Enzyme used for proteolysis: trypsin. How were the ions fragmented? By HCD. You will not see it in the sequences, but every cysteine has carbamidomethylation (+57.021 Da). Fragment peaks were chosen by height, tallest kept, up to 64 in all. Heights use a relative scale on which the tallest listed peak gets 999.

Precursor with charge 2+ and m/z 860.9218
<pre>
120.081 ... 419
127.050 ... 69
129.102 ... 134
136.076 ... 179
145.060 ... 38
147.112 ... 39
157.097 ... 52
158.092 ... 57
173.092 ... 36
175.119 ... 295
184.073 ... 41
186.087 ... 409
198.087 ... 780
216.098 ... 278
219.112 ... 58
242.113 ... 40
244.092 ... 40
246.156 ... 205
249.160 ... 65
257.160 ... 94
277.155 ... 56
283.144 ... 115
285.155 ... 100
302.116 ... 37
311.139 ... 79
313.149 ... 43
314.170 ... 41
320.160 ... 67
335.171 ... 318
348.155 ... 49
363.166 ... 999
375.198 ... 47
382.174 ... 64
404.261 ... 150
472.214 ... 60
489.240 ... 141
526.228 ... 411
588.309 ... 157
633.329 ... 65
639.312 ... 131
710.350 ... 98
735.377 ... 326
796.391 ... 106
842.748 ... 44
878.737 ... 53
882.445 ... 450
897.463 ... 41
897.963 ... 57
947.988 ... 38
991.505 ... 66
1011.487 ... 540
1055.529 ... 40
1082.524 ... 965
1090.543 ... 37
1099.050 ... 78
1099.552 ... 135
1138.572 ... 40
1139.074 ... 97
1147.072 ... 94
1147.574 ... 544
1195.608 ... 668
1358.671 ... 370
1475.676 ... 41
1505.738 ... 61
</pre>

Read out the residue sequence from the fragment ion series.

The neutral mass calculated from the precursor m/z 860.9218 and charge 2+ is 1719.829 Da.

y ions, from the C-terminus, starting at water plus a proton (19.018):
y1 175.119: +156.101 = R
y2 246.156: +71.037 = A
y3 375.198: +129.042 = E
y4 489.240: +114.042 = N
y5 588.309: +99.069 = V
y6 735.377: +147.068 = F
y7 882.445: +147.068 = F
y8 1011.487: +129.042 = E
y9 1082.524: +71.037 = A
y10 1195.608: +113.084 = L/I
y11 1358.671: +163.063 = Y
y12 1505.738: +147.067 = F
From the end of the y ladder to the whole peptide (MH+): 215.10 = a gap (could be N + T, or Q + S, in either order)

The b series is read from the N-terminus and starts from a proton (1.007):
b(n) 145.060: +144.053 = a gap (could be G + S, in either order)
b(n) 216.098: +71.038 = A
b(n) 363.166: +147.068 = F
b(n) 526.228: +163.062 = Y
b(n) 639.312: +113.084 = L/I
b(n) 710.350: +71.038 = A
b(n) 1475.676: +765.326 = unidentified residues
MH+ - H2O - last b ion: 227.15 = a gap (could be A + R, or K + V, in either order)

From these steps alone: [gap 144.053]AFYLAEFFVNEAR. Each L may be isoleucine.

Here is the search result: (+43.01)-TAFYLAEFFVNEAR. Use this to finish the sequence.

(+43.01)-T weighs 144.053, for the gap of 144.053.
The peptide's calculated mass is 1719.826 Da.

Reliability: 0.99
Peak annotations: b3 363.166, y9 1082.524, b2-H2O 198.087, y10 1195.608, y8 1011.487, y7 882.445, F immonium 120.081, b4 526.228, y11 1358.671, y6 735.377, a3 335.171, y1 175.119, b2 216.098, y2 246.156, Y immonium 136.076, y5 588.309, y4 489.240, b5 639.312, int(FY-CO) 283.144, b6 710.350, int(FY) 311.139, int(YL-CO) 249.160, int(AFY) 382.174, y12 1505.738, y4-NH3 472.214, int(AF) 219.112, y1-NH3 158.092, int(YL) 277.155, int(AEF) 348.155, y3 375.198, b12 1475.676, int(LAE) 314.170, int(NE) 244.092, b1 145.060